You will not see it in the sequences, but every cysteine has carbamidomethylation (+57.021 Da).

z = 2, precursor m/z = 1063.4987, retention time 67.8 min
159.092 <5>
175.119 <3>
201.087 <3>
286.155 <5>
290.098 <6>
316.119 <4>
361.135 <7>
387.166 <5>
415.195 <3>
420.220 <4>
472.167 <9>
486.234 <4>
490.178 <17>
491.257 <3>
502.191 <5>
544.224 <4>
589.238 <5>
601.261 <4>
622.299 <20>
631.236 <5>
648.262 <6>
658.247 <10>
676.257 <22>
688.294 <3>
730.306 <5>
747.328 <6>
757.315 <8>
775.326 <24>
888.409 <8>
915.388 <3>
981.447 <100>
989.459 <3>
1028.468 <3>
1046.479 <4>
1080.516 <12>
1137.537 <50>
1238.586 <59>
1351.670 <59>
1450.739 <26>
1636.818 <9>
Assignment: SSDAEWVITGVPFDMATSGR
Conf.: confident, 99%
Mods: none | Molecular formula: C92H140N24O32S | Monoisotopic mass: 2124.9786 Da | Precursor error: +2.0 ppm | Explained intensity: 94% | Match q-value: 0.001 | Protein: Agmatinase (speB, Q7N122) | Residues: 32-51 | Species: Photorhabdus laumondii | Observed mass: 2124.983 Da | Termini: one end was not made by the enzyme | Stretches of unproven order: S1-D3, P12-D14, T17-G19
Fragment assignments:
y1: 175.119
y4: 420.220
y5: 491.257
y6: 622.299
y9: 981.447
y10: 1080.516
y11: 1137.537
y12: 1238.586
y13: 1351.670
y14: 1450.739
y15: 1636.818
b3: 290.098
b4: 361.135
b5: 490.178
b6: 676.257
b7: 775.326
b8: 888.409
b9: 989.459
b10: 1046.479
b5-H2O: 472.167
b6-H2O: 658.247
b7-H2O: 757.315
b10-H2O: 1028.468
a6: 648.262
a7: 747.328
internal AE: 201.087
internal WV: 286.155
internal DAE: 316.119
internal AEW: 387.166
internal EWV: 415.195
internal AEWV: 486.234
internal DAEW: 502.191
imm(W): 159.092

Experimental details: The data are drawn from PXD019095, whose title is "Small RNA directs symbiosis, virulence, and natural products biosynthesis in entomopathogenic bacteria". Source organism: Photorhabdus laumondii. The proteins underwent trypsin digestion. Run on Q Exactive.